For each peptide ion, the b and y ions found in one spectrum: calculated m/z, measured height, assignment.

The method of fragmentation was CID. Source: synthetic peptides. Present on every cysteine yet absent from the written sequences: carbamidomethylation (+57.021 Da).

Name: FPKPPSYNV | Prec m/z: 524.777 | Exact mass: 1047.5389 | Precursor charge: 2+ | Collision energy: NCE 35
232.129 15 (y2); 245.128 10 (b2); 327.684 1 (b6(2+));
373.223 17 (b3); 395.193 6 (y3); 402.716 2 (y7(2+));
409.216 3 (b7(2+)); 451.243 64 (y8(2+)); 466.237 100 (b8(2+));
470.276 2 (b4); 482.225 1 (y4); 567.329 2 (b5);
579.277 2 (y5); 654.361 6 (b6); 676.330 33 (y6);
804.425 32 (y7); 817.424 37 (b7); 901.478 10 (y8);
931.467 8 (b8)

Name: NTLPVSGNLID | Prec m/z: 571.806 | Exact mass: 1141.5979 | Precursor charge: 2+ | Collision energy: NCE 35
216.098 17 (b2); 247.129 22 (y2); 329.182 53 (b3);
360.213 9 (y3); 426.235 6 (b4); 525.303 75 (b5);
531.277 15 (y5); 612.335 19 (b6); 618.309 88 (y6);
669.357 4 (b7); 717.378 3 (y7); 783.400 15 (b8);
814.430 100 (y8); 896.484 70 (b9); 927.515 4 (y9);
1009.568 21 (b10)

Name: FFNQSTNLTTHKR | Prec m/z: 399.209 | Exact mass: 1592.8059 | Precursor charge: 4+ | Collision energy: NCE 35
147.429 3 (y3(3+)); 152.111 1 (y2(2+)); 175.119 5 (y1);
181.112 1 (y4(3+)); 220.640 1 (y3(2+)); 252.489 2 (y6(3+));
271.164 1 (y4(2+)); 290.503 11 (y7(3+)); 295.144 6 (b2);
321.688 12 (y5(2+)); 324.186 7 (y8(3+)); 378.230 24 (y6(2+));
409.187 3 (b3); 433.897 6 (y11(3+)); 435.251 100 (y7(2+));
440.273 2 (y3); 485.775 76 (y8(2+)); 529.291 16 (y9(2+));
537.246 12 (b4); 541.320 5 (y4); 624.278 3 (b5);
642.368 2 (y5); 650.342 3 (y11(2+)); 710.354 1 (b12(2+));
725.325 1 (b6); 839.368 1 (b7); 952.452 1 (b8)

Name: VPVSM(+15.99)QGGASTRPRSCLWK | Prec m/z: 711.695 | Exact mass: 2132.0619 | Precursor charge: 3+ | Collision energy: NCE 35
296.197 6 (b3); 333.192 6 (y2); 347.173 1 (y5(2+));
383.229 3 (b4); 425.224 3 (y6(2+)); 446.276 1 (y3);
473.750 2 (y7(2+)); 530.264 7 (b5); 551.801 3 (y8(2+));
594.296 5 (b12(2+)); 602.324 4 (y9(2+)); 606.307 5 (y4);
645.840 23 (y10(2+)); 658.323 36 (b6); 681.359 26 (y11(2+));
693.339 83 (y5); 715.344 1 (b7); 738.380 22 (y13(2+));
764.388 3 (b15(2+)); 772.366 3 (b8); 802.410 24 (y14(2+));
843.403 11 (b9); 844.404 9 (b16(2+)); 875.927 23 (y15(2+));
900.946 12 (b17(2+)); 919.443 100 (y16(2+)); 930.435 9 (b10);
946.493 7 (y7); 968.978 92 (y17(2+)); 1017.504 22 (y18(2+));
1031.483 2 (b11); 1102.594 1 (y8); 1187.584 2 (b12);
1203.641 1 (y9); 1290.674 1 (y10)

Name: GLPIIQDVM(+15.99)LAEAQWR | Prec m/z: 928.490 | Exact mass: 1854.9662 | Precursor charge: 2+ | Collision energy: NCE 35
268.166 1 (b3); 361.198 7 (y2); 381.250 3 (b4);
489.257 10 (y3); 494.334 6 (b5); 560.284 21 (y9(2+));
560.294 21 (y4); 617.798 1 (y10(2+)); 622.392 3 (b6);
681.827 1 (y11(2+)); 689.337 26 (y5); 737.419 3 (b7);
738.369 7 (y12(2+)); 760.374 17 (y6); 794.911 2 (y13(2+));
836.488 7 (b8); 843.438 100 (y14(2+)); 873.458 11 (y7);
899.980 4 (y15(2+)); 983.523 6 (b9); 1020.493 14 (y8);
1096.607 10 (b10); 1119.562 8 (y9); 1167.644 15 (b11);
1234.589 17 (y10); 1296.687 12 (b12); 1362.647 21 (y11);
1367.724 7 (b13); 1475.731 7 (y12); 1495.782 7 (b14);
1588.815 1 (y13); 1681.862 4 (b15); 1685.868 1 (y14)

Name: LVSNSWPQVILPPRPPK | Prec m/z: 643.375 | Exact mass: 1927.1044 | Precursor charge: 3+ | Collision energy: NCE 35
213.160 3 (b2); 244.166 1 (y2); 249.163 1 (y4(2+));
300.192 1 (b3); 341.218 1 (y3); 346.216 2 (y6(2+));
402.758 1 (y7(2+)); 414.235 1 (b4); 459.300 1 (y8(2+));
497.319 1 (y4); 501.267 1 (b5); 508.834 1 (y9(2+));
572.864 2 (y10(2+)); 594.372 2 (y5); 621.390 13 (y11(2+));
687.346 1 (b6); 691.425 12 (y6); 714.430 8 (y12(2+));
757.946 7 (y13(2+)); 784.399 1 (b7); 794.454 1 (b14(2+));
804.509 3 (y7); 814.967 6 (y14(2+)); 842.980 1 (b15(2+));
858.483 100 (y15(2+)); 891.507 1 (b16(2+)); 908.017 3 (y16(2+));
912.457 1 (b8); 917.593 1 (y8); 1011.526 1 (b9);
1016.661 1 (y9); 1124.610 1 (b10); 1237.694 1 (b11);
1241.773 1 (y11); 1431.799 1 (b13)

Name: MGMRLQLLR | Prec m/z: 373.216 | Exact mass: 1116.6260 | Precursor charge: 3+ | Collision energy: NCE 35
144.605 1 (y2(2+)); 175.119 1 (y1); 189.069 2 (b2);
201.147 1 (y3(2+)); 238.609 1 (b4(2+)); 265.176 1 (y4(2+));
288.203 1 (y2); 295.151 1 (b5(2+)); 320.110 1 (b3);
321.719 1 (y5(2+)); 359.180 2 (b6(2+)); 399.769 2 (y6(2+));
401.287 3 (y3); 415.722 1 (b7(2+)); 465.289 17 (y7(2+));
472.264 1 (b8(2+)); 476.211 1 (b4); 493.800 100 (y8(2+));
529.346 1 (y4); 589.295 1 (b5); 642.430 1 (y5);
717.353 1 (b6)